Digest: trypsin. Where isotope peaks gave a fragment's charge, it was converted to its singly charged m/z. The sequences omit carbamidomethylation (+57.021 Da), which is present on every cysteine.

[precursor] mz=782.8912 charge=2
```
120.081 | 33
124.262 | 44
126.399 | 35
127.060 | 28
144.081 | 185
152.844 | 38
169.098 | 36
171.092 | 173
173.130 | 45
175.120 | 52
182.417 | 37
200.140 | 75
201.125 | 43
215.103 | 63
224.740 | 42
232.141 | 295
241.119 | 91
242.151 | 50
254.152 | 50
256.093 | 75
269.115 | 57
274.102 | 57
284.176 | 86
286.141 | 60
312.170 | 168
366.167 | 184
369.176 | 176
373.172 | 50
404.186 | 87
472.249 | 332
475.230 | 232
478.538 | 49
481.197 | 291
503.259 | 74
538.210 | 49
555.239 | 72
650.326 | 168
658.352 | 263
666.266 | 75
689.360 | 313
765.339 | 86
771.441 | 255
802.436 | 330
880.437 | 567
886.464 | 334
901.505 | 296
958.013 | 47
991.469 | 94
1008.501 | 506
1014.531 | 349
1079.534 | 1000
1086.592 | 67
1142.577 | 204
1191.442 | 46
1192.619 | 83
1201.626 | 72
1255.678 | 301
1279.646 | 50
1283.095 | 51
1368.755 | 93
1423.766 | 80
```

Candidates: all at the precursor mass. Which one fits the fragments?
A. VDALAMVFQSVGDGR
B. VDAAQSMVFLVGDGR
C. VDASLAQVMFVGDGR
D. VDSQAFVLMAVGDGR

C
Matching b and y ions: 7 for A, 7 for B, 13 for C and 5 for D.

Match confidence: 99%
Ions assigned:
- 175.120: y1
- 232.141: y2
- 404.186: y4
- 503.259: y5
- 650.326: y6
- 880.437: y8
- 1008.501: y9
- 1079.534: y10
- 1192.619: y11
- 1279.646: y12
- 215.103: b2
- 286.141: b3
- 373.172: b4
- 991.469: y9-NH3
- 256.093: internal DAS-H2O
- 274.102: internal DAS
- 120.081: F immonium